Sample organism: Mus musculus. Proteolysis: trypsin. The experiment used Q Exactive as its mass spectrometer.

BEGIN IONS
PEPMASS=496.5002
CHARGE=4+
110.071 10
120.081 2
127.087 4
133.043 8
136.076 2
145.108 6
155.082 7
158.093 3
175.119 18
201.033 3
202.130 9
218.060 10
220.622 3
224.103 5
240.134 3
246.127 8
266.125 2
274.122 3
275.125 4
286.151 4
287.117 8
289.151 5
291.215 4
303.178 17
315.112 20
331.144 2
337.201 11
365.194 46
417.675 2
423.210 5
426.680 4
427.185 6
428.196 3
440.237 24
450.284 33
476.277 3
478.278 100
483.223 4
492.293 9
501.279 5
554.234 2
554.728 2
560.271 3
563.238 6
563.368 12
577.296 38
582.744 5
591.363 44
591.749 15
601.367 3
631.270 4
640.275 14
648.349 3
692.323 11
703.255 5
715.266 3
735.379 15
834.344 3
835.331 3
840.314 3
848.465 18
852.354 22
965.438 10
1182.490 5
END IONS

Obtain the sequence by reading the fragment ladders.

Precursor m/z = 496.5002, charge = 4+, neutral mass = 1981.972 Da.

Starting from water plus a proton (19.018), the y series reads from the C-terminus:
y1 175.119: +156.101 = R
y2 303.178: +128.059 = Q
y3 440.237: +137.059 = H
y4 577.296: +137.059 = H
y5 692.323: +115.027 = D
y6 852.354: +160.031 = C(+57.02)
y7 965.438: +113.084 = L/I
y9 1182.490: +217.052 = a gap that fits C(+57.02) + G (order open)
Remaining mass between the last y ion and MH+: 800.49 = a stretch of undetermined residues

b series read N-terminus first; origin at a proton (1.007):
b1 202.130: +201.123 = G with the terminal +144.10
b2 365.194: +163.064 = Y
b3 478.278: +113.084 = L/I
b4 591.363: +113.085 = L/I

The complement of y 1182.490 lies 210.13 from b 591.363: a gap that fits L/I + P (order open)

Sequence with mass gaps: [iTRAQ4plex]-GYLL<gap 210.13><gap 217.052>LC[Carbamidomethyl]DHHQR. Any L could be I.

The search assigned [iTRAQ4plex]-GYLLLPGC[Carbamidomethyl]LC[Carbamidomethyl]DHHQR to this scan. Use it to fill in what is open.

LP weighs 210.137, for the gap of 210.13.
GC[Carbamidomethyl] weighs 217.052, for the gap of 217.052.
Total: 1981.974 Da calculated, 1981.972 Da from the precursor.

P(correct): 99%
Annotation: 478.278 is b3, 365.194 is b2, 591.363 is b4, 577.296 is y4, 450.284 is a3, 440.237 is y3, 852.354 is y6, 315.112 is internal PGC[Carbamidomethyl], 175.119 is y1, 303.178 is y2, 591.749 is y9^2+, 640.275 is y10^2+, 563.368 is a4, 692.323 is y5, 337.201 is a2, 965.438 is y7, 218.060 is internal GC[Carbamidomethyl], 110.071 is imm(H), 202.130 is b1, 246.127 is internal C[Carbamidomethyl]L-CO, 133.043 is imm(C(cam)), 155.082 is internal PG, 427.185 is y10^3+, 145.108 is intact tag, 563.238 is y8^2+, 289.151 is y4^2+, 1182.490 is y9, 582.744 is y9-H2O^2+, 703.255 is internal PGC[Carbamidomethyl]LC[Carbamidomethyl]D, 423.210 is y3-NH3, 275.125 is internal HH, 426.680 is y6^2+, 483.223 is y7^2+, 631.270 is y10-H2O^2+, 286.151 is y2-NH3, 127.087 is internal PG-CO, 560.271 is y4-NH3, 835.331 is y6-NH3, 428.196 is internal LPGC[Carbamidomethyl], 274.122 is internal C[Carbamidomethyl]L, 158.093 is y1-NH3, 834.344 is y6-H2O, 220.622 is y3^2+, 554.728 is y8-NH3^2+, 266.125 is internal HQ, 554.234 is y8-H2O^2+, 331.144 is internal GC[Carbamidomethyl]L, 136.076 is imm(Y), 417.675 is y6-H2O^2+